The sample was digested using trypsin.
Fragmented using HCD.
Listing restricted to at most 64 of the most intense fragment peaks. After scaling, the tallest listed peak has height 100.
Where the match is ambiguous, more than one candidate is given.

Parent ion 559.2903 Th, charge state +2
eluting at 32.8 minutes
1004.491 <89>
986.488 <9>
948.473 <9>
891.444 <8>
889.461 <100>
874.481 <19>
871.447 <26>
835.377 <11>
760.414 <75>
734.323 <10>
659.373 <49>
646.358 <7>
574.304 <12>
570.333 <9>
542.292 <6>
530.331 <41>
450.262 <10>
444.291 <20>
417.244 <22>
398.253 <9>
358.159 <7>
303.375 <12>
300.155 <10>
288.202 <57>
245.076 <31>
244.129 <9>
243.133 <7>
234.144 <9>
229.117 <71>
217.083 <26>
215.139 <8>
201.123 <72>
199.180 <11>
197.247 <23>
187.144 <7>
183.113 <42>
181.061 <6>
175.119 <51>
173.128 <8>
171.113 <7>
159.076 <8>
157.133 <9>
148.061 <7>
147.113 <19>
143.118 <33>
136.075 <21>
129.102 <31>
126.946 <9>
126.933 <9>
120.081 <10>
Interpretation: LDETELEIR
Match confidence: near certain
PTMs: none
Elemental formula: C47H80N12O19
Calculated mass: 1116.5663 Da
Error: -0.2 ppm
Explained intensity: 63%
Cleavages seen: 8 of 8
Precursor neutral mass: 1116.566 Da
Peak assignments:
- y1, 175.119
- a2, 201.123
- internal-EL-28, 215.139
- internal-DE-28, 217.083
- b2, 229.117
- internal-EL, 243.133
- internal-DE, 245.076
- y2, 288.202
- b3, 358.159
- y3, 417.244
- y4, 530.331
- y5, 659.373
- y6, 760.414
- y7-18, 871.447
- y7, 889.461
- y8-18, 986.488
- y8, 1004.491